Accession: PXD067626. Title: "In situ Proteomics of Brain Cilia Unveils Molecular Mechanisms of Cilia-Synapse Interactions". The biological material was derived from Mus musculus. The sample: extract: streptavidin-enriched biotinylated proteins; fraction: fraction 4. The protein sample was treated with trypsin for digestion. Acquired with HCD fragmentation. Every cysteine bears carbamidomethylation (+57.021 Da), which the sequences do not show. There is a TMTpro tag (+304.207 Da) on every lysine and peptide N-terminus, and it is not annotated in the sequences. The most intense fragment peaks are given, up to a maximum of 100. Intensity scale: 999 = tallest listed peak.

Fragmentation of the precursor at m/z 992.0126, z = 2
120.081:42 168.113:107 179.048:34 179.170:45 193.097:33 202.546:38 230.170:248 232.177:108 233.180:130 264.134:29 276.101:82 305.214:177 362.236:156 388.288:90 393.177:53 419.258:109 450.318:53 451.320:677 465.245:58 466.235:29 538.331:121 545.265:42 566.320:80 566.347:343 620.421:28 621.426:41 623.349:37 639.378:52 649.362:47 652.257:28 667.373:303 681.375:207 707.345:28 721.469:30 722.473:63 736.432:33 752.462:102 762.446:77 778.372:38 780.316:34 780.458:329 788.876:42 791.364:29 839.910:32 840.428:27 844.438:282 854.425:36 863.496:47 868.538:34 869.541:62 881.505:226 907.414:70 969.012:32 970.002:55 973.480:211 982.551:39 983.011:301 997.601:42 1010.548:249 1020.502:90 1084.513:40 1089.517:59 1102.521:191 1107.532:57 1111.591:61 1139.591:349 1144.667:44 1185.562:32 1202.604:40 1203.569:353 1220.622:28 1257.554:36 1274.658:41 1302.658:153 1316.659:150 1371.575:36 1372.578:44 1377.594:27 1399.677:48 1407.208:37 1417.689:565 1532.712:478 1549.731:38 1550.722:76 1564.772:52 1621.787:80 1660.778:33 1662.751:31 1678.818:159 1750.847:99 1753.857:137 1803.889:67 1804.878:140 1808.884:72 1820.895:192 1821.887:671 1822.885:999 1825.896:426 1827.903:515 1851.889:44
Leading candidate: GGFTLTEEYDDK
Est. probability: 0.99
Mods: only the fixed ones; Formula: C76[13C]14H137N15[15N]4O30; Monoisotopic mass: 1982.0130 Da; Error: -1.2 ppm; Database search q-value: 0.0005; From protein: J domain-containing protein (Slc8a1, Q8BXB3); Protein positions: 528-539; Species: Mus musculus; Order not fixed by the main ion series: F3-T4
Explained peaks: 451.32: y1+; 566.35: y2+; 681.38: y3+; 844.44: y4+; 973.48: y5+; 1102.52: y6+; 1203.57: y7+; 1316.66: y8+; 1564.77: y10+; 1621.79: y11+; 362.24: b1+; 419.26: b2+; 667.37: b4+; 780.46: b5+; 881.51: b6+; 1010.55: b7+; 1139.59: b8+; 1302.66: b9+; 1417.69: b10+; 1532.71: b11+; 1084.51: y6-H2O+; 1185.56: y7-H2O+; 649.36: b4-H2O+; 762.45: b5-H2O+; 863.50: b6-H2O+; 1399.68: b10-H2O+; 538.33: a3+; 639.38: a4+; 752.46: a5+; 982.55: a7+; 1111.59: a8+; 1274.66: a9+; 983.01: p-H2O++; 120.08: imm(F); 305.21: tag ion